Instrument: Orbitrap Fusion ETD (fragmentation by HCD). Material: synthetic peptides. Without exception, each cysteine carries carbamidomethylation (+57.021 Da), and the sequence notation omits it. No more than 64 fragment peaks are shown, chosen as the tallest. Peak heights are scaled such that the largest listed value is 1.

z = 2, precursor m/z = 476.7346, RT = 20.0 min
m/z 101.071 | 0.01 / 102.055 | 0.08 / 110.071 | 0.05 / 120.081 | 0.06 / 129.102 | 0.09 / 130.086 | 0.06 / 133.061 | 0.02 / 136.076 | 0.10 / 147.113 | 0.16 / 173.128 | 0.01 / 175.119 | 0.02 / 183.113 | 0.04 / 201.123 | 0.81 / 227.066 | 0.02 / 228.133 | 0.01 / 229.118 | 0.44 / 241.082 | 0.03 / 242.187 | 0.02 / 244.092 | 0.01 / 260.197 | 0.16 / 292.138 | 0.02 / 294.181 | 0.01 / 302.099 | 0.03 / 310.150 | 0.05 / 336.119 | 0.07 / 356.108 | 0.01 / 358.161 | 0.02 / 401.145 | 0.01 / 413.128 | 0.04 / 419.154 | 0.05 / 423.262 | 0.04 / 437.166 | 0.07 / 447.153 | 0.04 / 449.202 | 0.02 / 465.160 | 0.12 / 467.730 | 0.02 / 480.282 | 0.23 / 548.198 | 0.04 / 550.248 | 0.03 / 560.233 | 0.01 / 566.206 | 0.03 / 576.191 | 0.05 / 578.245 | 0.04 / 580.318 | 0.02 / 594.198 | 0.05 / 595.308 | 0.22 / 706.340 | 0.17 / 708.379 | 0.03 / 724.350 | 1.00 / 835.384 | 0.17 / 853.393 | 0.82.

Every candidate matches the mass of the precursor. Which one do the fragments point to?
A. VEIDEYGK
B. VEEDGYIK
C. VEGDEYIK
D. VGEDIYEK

Pick B, VEEDGYIK.

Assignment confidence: very high
Assignments: 102.055 (immonium E); 129.102 (y1-H2O); 130.086 (y1-NH3); 136.076 (immonium Y); 147.113 (y1); 201.123 (a2); 229.118 (b2); 242.187 (y2-H2O); 260.197 (y2); 302.099 (internal EDG); 336.119 (internal DGY); 358.161 (b3); 423.262 (y3); 449.202 (internal DGYI); 465.160 (internal EDGY); 467.730 (precursor-H2O 2+); 480.282 (y4); 595.308 (y5); 706.340 (y6-H2O); 724.350 (y6); 835.384 (y7-H2O); 853.393 (y7)